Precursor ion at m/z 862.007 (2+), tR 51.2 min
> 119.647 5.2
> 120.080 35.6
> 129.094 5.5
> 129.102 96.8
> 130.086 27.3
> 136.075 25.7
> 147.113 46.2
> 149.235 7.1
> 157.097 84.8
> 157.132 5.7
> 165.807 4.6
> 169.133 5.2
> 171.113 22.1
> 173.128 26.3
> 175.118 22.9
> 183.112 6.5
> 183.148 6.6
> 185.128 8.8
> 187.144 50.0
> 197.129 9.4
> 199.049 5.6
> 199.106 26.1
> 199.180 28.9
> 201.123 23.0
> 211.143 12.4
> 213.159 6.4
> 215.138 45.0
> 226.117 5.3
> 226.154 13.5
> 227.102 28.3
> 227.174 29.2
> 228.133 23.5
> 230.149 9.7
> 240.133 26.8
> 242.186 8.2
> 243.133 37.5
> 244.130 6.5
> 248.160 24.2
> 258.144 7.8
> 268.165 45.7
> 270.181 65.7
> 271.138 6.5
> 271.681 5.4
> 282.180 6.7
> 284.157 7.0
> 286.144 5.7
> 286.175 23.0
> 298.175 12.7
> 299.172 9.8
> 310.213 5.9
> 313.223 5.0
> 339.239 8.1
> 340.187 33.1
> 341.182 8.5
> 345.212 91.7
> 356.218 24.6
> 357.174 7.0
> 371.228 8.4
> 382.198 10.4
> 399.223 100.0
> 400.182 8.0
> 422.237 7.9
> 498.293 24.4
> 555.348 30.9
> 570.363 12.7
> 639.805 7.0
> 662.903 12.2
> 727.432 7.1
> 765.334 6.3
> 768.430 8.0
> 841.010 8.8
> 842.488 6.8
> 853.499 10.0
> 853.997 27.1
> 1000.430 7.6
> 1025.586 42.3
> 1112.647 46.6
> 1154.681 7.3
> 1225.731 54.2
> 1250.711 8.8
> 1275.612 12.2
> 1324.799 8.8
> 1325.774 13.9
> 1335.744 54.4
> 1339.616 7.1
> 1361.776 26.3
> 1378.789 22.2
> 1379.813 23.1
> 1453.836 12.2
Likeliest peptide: [Carbamyl]-LLEVLSGERLPKPTK, 99%
Modified residues: carbamylation on the N-terminus | Chemical formula: C77H135N21O23 | Theoretical neutral mass: 1722.0040 Da | Intensity explained: 57% | From protein: Spectrin beta chain, non-erythrocytic 1 (SPTBN1, Q01082)
Peak assignments: a1 (129.102); y1-17 (130.086); y1 (147.113); b1 (157.097); int. PT-28 (171.113); int. LS-28 (173.128); int. LS-18 (183.112); int. LP-28 (183.148); int. PT (199.106); int. LS (201.123); int. LP (211.143); int. VL (213.159); int. LE-28 (215.138); int. PK (226.154); y2-18 (230.149); int. LSG-18 (240.133); a2 (242.186); int. LE (243.133); y2 (248.160); int. LSG (258.144); b2 (270.181); int. LPK (339.239); y3 (345.212); a3 (371.228); b3 (399.223); b4 (498.293); y5 (570.363); y12^2 (662.903); y13^2 (727.432); precursor-17^2 (853.499); y10 (1112.647); y11 (1225.731); b11 (1250.711); y12 (1324.799); b12-17 (1361.776); b12 (1378.789); y13 (1453.836)

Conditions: Sample: Homo sapiens. Digestion: trypsin. Peptides were fragmented with HCD.